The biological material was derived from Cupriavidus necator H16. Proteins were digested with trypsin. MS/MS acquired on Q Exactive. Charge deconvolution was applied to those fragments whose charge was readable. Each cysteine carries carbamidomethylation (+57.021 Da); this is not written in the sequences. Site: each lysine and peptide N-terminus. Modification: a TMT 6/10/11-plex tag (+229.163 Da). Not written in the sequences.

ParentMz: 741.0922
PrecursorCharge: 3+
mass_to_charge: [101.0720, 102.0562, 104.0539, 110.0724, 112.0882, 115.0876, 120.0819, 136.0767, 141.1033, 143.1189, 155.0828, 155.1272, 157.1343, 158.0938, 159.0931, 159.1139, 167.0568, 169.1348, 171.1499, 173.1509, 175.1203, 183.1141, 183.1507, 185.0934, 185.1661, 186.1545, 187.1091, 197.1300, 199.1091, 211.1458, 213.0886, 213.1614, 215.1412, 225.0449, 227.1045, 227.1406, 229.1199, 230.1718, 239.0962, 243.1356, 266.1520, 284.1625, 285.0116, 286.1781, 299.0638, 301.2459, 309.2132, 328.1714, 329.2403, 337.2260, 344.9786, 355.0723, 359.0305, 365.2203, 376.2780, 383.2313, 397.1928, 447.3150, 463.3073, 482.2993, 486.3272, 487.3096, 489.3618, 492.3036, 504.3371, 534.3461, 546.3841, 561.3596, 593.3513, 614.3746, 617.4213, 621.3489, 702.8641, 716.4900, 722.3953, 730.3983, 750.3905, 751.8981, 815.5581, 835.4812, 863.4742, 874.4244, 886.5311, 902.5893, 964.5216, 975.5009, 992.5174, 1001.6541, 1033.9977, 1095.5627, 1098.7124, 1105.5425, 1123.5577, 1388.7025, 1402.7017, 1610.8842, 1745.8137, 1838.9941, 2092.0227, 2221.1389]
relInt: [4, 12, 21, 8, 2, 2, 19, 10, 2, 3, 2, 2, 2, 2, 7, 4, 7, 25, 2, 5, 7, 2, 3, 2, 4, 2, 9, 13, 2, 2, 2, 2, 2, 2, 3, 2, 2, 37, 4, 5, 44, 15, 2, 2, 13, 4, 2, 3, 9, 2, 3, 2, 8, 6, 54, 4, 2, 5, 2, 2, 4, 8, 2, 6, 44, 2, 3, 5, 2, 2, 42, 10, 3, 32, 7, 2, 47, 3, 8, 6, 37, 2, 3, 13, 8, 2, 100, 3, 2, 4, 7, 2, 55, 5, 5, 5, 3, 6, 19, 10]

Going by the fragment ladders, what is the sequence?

The 3+ precursor ion, m/z 741.0922, has neutral mass 2220.255 Da.

y ions, from the C-terminus, starting at water plus a proton (19.018):
y1 376.2780: +357.2602 = K(+229.16)
y2 504.3371: +128.0591 = Q
y3 617.4213: +113.0842 = L/I
y4 716.4900: +99.0687 = V
y5 815.5581: +99.0681 = V
y6 902.5893: +87.0312 = S
y7 1001.6541: +99.0648 = V
y8 1098.7124: +97.0583 = P
Subtracting the last y ion from MH+: 1122.55 = a stretch of undetermined residues

b series, reading in from the N-terminus, initial value a proton (1.007):
b1 329.2403: +328.2330 = V with the terminal +229.16
b2 492.3036: +163.0633 = Y
b3 621.3489: +129.0453 = E
b4 750.3905: +129.0416 = E
b5 863.4742: +113.0837 = L/I
b6 992.5174: +129.0432 = E
b7 1123.5577: +131.0403 = M

VYEEIEMPVSVVLQK matches; calculated mass 2220.248 Da. Caveat: nothing in these steps tells L from I.

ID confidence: firm
Assignments:
y1	376.2780
y2	504.3371
y3	617.4213
y3++	309.2132
y4	716.4900
y5	815.5581
y6	902.5893
y7	1001.6541
y8	1098.7124
b1	329.2403
b2	492.3036
b3	621.3489
b4	750.3905
b5	863.4742
b6	992.5174
b7	1123.5577
y2-H2O	486.3272
y2-NH3	487.3096
b7-H2O	1105.5425
b10-H2O	1388.7025
a1	301.2459
a3	593.3513
a4	722.3953
a5	835.4812
a6	964.5216
a7	1095.5627
internal VS-CO	159.1139
internal PV-CO	169.1348
internal VL-CO	185.1661
internal VS	187.1091
internal PV	197.1300
internal VL	213.1614
internal EI-CO	215.1412
internal EI	243.1356
internal PVS-H2O	266.1520
internal PVS	284.1625
internal VSV	286.1781
internal MPV	328.1714
internal PVSV	383.2313
internal PVSVV	482.2993
imm(Q)	101.0720
imm(E)	102.0562
imm(M)	104.0539
imm(Y)	136.0767
intact tag	230.1718